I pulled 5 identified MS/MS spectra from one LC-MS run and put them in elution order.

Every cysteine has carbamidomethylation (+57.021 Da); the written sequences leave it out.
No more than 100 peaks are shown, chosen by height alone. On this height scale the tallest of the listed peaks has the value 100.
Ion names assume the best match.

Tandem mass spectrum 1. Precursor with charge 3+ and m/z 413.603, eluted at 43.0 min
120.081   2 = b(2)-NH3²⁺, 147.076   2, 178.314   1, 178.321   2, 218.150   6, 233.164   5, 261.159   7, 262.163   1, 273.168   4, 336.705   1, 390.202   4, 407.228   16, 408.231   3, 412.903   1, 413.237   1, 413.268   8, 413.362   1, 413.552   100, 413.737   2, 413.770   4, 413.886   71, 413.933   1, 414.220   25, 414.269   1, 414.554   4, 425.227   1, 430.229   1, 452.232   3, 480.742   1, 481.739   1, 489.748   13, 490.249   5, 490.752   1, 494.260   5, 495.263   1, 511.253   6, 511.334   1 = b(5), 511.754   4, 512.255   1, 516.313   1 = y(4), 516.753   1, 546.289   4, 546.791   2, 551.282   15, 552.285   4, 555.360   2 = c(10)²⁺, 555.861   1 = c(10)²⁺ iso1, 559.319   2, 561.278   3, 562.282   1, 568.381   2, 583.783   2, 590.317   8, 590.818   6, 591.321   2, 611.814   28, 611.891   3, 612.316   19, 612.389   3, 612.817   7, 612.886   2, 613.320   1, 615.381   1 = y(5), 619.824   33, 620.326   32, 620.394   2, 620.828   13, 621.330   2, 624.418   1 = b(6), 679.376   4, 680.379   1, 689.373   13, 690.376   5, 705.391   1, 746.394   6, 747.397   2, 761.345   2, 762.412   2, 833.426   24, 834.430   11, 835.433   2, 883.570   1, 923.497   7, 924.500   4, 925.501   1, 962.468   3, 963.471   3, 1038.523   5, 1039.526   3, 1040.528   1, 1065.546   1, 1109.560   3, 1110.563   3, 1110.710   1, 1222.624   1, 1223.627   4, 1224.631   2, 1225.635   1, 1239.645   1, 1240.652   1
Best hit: RVVGVLVIQQK (90%)

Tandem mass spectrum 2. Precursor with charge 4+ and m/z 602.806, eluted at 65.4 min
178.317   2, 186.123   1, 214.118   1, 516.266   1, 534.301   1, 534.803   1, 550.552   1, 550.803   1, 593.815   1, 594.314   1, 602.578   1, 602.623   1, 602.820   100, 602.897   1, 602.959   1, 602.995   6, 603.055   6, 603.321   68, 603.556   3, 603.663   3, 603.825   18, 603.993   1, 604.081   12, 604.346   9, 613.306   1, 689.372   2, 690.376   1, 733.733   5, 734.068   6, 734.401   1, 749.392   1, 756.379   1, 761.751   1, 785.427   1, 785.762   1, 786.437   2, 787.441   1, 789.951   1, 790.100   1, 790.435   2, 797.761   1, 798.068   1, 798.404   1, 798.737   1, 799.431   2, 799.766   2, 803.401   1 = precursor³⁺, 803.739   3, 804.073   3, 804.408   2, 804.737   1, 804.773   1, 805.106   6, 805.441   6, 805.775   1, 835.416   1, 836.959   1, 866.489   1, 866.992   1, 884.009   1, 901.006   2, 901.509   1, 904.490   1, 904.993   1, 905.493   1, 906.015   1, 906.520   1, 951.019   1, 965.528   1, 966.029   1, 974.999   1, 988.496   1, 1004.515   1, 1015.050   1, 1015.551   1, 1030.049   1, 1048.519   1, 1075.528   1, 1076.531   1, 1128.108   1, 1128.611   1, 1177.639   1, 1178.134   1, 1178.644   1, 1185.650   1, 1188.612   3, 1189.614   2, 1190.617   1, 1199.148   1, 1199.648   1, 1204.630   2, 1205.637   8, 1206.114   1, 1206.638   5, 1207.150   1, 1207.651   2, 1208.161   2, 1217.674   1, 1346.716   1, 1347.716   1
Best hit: AAVINQGGGHANHSLFWAVM[Oxidation]SPK (90%)

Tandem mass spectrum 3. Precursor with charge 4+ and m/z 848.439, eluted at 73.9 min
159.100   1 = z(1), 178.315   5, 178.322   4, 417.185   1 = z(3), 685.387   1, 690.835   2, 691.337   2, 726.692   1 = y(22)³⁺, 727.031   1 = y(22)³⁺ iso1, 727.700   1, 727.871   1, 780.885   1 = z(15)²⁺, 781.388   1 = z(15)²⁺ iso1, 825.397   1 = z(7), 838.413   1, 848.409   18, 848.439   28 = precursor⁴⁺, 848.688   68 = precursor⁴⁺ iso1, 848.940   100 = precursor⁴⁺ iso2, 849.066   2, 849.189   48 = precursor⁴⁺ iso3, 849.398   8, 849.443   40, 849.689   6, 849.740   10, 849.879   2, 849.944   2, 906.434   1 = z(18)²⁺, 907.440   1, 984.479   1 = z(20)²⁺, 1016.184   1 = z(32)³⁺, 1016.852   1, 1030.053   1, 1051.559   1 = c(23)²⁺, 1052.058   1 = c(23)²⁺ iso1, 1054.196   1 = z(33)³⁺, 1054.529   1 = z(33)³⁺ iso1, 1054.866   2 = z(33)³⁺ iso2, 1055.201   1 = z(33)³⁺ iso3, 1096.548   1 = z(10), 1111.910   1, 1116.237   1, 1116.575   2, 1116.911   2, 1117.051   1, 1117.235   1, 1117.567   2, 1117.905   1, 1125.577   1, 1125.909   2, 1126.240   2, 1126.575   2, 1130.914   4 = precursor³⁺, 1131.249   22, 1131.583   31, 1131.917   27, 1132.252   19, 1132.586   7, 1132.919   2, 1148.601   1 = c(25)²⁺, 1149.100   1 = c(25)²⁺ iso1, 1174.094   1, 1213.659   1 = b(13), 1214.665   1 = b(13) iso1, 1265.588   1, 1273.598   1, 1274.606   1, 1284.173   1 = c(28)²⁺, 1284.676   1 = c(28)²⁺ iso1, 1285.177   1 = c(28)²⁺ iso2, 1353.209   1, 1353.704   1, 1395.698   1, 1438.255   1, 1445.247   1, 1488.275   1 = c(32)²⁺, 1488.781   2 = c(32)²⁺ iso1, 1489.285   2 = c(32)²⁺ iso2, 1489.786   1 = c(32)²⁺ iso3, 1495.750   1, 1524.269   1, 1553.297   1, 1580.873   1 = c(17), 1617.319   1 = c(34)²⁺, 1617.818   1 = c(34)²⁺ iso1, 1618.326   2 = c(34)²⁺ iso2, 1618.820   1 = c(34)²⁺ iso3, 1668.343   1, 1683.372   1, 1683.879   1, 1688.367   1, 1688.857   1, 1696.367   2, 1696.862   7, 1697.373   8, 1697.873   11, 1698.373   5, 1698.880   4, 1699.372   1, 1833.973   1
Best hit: LTNGTVAAGMIIAPPVGHGGAAQHGSLAHVATEER (99%)

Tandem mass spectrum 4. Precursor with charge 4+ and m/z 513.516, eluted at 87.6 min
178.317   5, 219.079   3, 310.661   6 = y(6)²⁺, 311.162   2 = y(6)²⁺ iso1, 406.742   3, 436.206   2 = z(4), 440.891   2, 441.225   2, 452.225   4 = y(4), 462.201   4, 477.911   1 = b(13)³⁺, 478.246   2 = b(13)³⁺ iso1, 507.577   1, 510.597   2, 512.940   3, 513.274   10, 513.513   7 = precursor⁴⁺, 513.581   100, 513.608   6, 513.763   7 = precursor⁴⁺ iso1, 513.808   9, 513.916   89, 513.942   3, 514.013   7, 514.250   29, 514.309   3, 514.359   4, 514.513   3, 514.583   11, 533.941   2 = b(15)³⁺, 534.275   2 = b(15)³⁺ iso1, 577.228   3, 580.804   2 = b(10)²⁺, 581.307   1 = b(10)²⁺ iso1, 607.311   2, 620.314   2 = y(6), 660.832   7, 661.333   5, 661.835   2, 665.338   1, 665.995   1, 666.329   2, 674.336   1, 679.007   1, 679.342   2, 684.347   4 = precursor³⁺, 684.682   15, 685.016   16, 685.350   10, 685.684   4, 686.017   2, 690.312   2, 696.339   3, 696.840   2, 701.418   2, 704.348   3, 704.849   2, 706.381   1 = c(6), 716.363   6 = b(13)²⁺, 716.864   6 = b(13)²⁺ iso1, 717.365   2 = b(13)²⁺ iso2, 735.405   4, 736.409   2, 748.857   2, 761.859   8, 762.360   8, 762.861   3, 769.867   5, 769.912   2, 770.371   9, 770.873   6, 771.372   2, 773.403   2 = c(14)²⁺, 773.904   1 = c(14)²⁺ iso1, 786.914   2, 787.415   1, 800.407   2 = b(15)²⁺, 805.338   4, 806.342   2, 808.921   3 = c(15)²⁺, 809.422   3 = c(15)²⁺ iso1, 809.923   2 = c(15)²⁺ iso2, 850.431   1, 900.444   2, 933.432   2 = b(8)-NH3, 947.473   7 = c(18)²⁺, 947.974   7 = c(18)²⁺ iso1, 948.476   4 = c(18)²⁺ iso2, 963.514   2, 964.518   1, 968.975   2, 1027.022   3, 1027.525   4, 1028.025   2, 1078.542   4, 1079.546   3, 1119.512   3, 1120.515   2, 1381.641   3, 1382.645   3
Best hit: VHMAHINFPLVGDPAYGGR (90%)

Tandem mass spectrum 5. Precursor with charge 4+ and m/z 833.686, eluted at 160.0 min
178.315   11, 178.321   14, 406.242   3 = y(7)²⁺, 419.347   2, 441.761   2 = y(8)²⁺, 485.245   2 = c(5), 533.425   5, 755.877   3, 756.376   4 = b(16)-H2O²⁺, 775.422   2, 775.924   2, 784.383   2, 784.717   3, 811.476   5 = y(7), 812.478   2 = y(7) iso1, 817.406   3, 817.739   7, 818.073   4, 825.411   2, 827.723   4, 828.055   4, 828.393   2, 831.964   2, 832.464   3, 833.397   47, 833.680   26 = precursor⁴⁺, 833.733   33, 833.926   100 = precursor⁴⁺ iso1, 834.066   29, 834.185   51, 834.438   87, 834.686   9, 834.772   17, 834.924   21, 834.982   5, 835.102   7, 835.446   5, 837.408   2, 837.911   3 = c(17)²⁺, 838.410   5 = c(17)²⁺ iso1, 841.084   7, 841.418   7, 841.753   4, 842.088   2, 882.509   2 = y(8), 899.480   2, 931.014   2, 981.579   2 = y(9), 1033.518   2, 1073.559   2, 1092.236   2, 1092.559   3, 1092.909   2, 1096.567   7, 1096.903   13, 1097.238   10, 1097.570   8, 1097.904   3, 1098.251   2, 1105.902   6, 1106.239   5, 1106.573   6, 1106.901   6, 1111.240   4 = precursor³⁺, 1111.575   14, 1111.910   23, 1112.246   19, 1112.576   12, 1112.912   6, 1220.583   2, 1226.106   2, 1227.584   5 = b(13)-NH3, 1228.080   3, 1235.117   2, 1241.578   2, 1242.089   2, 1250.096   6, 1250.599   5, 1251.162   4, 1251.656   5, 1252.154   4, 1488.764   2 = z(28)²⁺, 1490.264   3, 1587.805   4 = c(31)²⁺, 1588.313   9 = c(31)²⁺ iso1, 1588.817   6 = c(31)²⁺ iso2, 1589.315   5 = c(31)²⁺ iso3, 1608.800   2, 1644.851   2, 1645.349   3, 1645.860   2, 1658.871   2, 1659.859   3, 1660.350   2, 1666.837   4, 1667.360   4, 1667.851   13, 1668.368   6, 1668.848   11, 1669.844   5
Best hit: GPANQEPGHATLAEVGQLFFTNAVAPINLAQR (90%)

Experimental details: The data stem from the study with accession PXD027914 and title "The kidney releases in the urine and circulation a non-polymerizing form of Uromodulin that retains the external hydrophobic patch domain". The sample: organism: Homo sapiens; method: Orbitrap Fusion Lumos, trypsin digest, EThcD. The peptides come from proteins digested with trypsin. Method used for fragmentation: EThcD.